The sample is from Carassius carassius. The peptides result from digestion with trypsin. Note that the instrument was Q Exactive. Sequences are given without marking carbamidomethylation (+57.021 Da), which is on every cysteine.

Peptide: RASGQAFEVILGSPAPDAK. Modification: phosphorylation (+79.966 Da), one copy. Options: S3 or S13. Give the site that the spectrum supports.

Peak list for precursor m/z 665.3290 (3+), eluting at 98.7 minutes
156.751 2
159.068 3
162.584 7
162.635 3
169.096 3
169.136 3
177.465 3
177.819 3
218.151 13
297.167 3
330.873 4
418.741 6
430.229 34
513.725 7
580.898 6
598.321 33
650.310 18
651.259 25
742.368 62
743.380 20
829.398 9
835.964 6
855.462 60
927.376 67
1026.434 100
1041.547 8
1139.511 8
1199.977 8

The modification is on S3: RAS[Phospho]GQAFEVILGSPAPDAK. Judged by y8 at 742.368, b8 at 927.376 and b9 at 1026.434, the fit is to S3 and not to S13.

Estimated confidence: 99%
Identified fragments:
mz,ion
218.15,y2
430.23,y4
598.32,y6
742.37,y8
855.46,y9
651.26,b6
927.38,b8
1026.43,b9
513.73,b9^2+
1139.51,b10
297.17,b3-H3PO4
829.40,b8-H3PO4
1041.55,b10-H3PO4
169.10,int(PA)